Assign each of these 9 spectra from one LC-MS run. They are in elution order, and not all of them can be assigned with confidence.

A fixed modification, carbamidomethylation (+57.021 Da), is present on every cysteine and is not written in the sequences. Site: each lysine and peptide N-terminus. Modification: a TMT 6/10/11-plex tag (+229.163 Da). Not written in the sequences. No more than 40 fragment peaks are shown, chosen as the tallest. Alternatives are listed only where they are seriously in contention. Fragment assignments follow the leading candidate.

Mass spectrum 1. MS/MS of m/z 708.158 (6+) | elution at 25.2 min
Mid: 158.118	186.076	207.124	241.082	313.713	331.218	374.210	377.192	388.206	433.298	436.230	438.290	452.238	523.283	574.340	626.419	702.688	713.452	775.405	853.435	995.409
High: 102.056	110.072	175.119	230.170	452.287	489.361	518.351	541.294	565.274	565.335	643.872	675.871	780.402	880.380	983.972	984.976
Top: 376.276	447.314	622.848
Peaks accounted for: immonium E = 102.056, immonium H = 110.072, intact tag = 230.170, y1 = 376.276, b5^2 = 388.206, y2 = 447.314, b6^2 = 452.238, y3 = 518.351, b3-18 = 523.283, b3 = 541.294, b5 = 775.405
Match: HSSPHQSEDEEEPRDGPLGEDSERYDEEEEAAK via the M+2 peak
Reliability: about even, 60%
Lower-ranked matches: none

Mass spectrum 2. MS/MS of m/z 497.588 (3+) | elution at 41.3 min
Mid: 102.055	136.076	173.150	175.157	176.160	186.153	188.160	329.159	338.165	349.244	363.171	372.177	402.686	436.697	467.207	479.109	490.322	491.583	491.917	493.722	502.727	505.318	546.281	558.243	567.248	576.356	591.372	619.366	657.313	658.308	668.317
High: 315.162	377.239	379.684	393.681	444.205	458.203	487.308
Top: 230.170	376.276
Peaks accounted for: none
Match: no confident match

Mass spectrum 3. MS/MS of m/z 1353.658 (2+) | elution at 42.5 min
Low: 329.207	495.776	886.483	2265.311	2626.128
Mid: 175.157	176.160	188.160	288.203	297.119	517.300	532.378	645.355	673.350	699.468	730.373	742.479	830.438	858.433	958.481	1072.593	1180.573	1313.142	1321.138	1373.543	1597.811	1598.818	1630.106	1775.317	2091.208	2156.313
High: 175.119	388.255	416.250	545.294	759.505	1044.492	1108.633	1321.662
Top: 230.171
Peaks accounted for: y1 = 175.119, intact tag = 230.171, a1 = 388.255, b1 = 416.250, a2 = 517.300, y2 = 532.378, b2 = 545.294, a3 = 645.355, b3 = 673.350, b4 = 730.373, y4-17 = 742.479, y4 = 759.505, a5 = 830.438, b5 = 858.433, b7 = 1044.492, y7 = 1108.633, y12-64 = 1597.811, y12-64 iso1 = 1598.818
Match: WEQGQADYM(ox)GADSFDNIKR via the M+1 peak
Reliability: almost certain, 99%
Lower-ranked matches: none

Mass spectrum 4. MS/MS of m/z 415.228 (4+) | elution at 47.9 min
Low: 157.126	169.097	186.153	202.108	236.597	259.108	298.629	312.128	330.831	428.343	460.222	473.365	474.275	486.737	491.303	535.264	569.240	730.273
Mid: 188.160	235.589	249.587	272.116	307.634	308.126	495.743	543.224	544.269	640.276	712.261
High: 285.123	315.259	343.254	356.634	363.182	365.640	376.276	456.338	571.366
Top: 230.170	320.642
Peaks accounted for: intact tag = 230.170, a1 = 315.259, b1 = 343.254, y1 = 376.276, a2 = 428.343, b2 = 456.338, y5^2 = 460.222, y6-18^2 = 486.737, y6^2 = 495.743, y7-18^2 = 535.264, y7^2 = 544.269, b3 = 571.366, PAYQVD(ca) internal = 712.261
Match: ILDPAYQVDK plus a calcium ion in place of two protons (+37.947 Da), site not determined
Reliability: highly likely, 90%
Lower-ranked matches: none

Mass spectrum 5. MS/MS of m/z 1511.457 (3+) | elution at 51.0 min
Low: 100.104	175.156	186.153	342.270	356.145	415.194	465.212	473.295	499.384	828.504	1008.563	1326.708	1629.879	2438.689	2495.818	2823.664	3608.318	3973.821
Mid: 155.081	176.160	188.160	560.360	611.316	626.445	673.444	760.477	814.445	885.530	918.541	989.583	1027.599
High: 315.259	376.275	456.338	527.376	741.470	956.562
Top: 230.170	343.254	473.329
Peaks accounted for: PG internal = 155.081, intact tag = 230.170, a1 = 315.259, b1 = 343.254, y1 = 376.275, b2 = 456.338, DK internal = 473.295, y2 = 473.329, a3 = 499.384, b3 = 527.376, y3 = 560.360, b4 = 626.445, y4 = 673.444, b5 = 741.470, y5 = 760.477, y15^2 = 814.445, b6 = 828.504, b7 = 885.530, y7 = 918.541, b8 = 956.562, y8 = 989.583, b9 = 1027.599, b12 = 1326.708
Match: LLAVDSGAAPSDDKGSSAVTNELCSPPGSSNVAGTSLSPK via the M+1 peak
Reliability: highly likely, 85%
Lower-ranked matches: none

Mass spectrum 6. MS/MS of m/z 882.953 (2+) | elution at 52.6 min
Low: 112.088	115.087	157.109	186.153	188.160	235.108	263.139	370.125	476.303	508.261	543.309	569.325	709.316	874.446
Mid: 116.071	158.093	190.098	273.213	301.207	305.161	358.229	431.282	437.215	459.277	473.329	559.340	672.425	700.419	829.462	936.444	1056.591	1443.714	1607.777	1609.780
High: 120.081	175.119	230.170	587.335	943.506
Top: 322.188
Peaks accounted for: immonium R-17 = 112.088, immonium F = 120.081, y1-18 = 157.109, y1-17 = 158.093, y1 = 175.119, intact tag = 230.170, a1 = 273.213, b1 = 301.207, y2-17 = 305.161, y2 = 322.188, b2 = 358.229, a3 = 431.282, y3 = 437.215, b3 = 459.277, a4 = 559.340, b4-18 = 569.325, b4 = 587.335, a5 = 672.425, b5 = 700.419, y5 = 709.316, b6 = 829.462, p-17^2 = 874.446, y7 = 936.444, b7 = 943.506, b8 = 1056.591, b11 = 1443.714
Match: AGTQIENIE(me)EDFR
Reliability: about even, 45%
Lower-ranked matches: AGTQIENIEE(me)DFR - about even, 45%
The site of the modification is ambiguous.

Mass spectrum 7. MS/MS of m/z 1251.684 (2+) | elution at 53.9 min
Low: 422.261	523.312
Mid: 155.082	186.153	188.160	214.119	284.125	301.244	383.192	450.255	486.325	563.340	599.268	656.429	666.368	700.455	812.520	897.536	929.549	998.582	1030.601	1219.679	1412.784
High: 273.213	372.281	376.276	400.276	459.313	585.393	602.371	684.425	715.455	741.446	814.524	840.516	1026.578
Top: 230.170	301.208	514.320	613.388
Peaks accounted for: PG internal = 155.082, VN internal = 214.119, intact tag = 230.170, a1 = 273.213, GEP internal = 284.125, b1 = 301.208, a2 = 372.281, y1 = 376.276, VGEP internal = 383.192, b2 = 400.276, y2-64 = 459.313, a3 = 486.325, b3 = 514.320, y2 = 523.312, a4 = 585.393, PGEVTD internal = 599.268, y3-64 = 602.371, b4 = 613.388, a5 = 656.429, y3 = 666.368, b5 = 684.425, y4-64 = 715.455, b6 = 741.446, a7 = 812.520, y5-64 = 814.524, b7 = 840.516, b8 = 897.536, y6-64 = 929.549, a9 = 998.582, b9 = 1026.578, y7-64 = 1030.601, p-64^2 = 1219.679, y11-64 = 1412.784
Match: AVNVAGVGEPGEVTDVIE(me)M(ox)K
Reliability: highly likely, 85%
Lower-ranked matches: none

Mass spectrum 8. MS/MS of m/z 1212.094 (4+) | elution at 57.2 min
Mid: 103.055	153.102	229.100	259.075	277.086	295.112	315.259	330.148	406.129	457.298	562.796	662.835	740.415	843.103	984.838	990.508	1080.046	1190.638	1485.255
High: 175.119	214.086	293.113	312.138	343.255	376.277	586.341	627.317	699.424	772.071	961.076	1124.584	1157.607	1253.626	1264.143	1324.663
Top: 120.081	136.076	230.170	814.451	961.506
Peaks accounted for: immonium F = 120.081, immonium Y = 136.076, y1 = 175.119, intact tag = 230.170, YE internal = 293.113, a1 = 315.259, b1 = 343.255, b2 = 457.298, b3 = 586.341, b4 = 699.424, y17^3 = 772.071, b5 = 814.451, b7 = 1124.584, y17^2 = 1157.607, b8 = 1253.626, b9 = 1324.663
Match: LNEIDFYEAFMEEPM(ox)TIPDKPNSEEEIVSFVEEHRR via the M+1 peak
Reliability: about even, 40%
Lower-ranked matches: LNEIDFYEAFM(ox)EEPMTIPDKPNSEEEIVSFVEEHRR via the M+1 peak - less likely, 35%
The site of the modification is ambiguous.

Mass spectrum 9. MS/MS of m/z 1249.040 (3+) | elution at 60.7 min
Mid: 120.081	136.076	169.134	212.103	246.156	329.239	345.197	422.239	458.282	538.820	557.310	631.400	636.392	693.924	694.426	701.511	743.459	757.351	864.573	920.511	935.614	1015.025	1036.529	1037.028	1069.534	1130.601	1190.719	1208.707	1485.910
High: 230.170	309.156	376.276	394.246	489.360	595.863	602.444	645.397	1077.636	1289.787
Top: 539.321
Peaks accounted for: immonium F = 120.081, immonium Y = 136.076, PN internal = 212.103, intact tag = 230.170, PPN internal = 309.156, b1 = 329.239, y1 = 376.276, PPNL internal = 422.239, b2 = 458.282, y2 = 489.360, b5^2 = 539.321, b6^2 = 595.863, y3 = 602.444, b7-18^2 = 636.392, b7^2 = 645.397, b8^2 = 693.924, b8^2 iso1 = 694.426, y4 = 701.511, b9^2 = 743.459, y5 = 864.573, y6 = 935.614, b5 = 1077.636, b6 = 1190.719, y9 = 1208.707, b7 = 1289.787, b9 = 1485.910
Match: VEKFDLVPVPPNLYGDFFTGDAYVILK via the M+1 peak
Reliability: highly likely, 95%
Lower-ranked matches: none

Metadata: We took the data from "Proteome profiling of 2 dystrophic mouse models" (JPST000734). This sample is of Mus musculus origin. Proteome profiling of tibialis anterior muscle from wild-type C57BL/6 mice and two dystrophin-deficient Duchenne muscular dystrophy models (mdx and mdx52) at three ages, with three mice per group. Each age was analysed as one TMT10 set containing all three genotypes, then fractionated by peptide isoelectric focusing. Proteins were digested with trypsin. The instrument in this experiment was Q Exactive; ions were fragmented by HCD.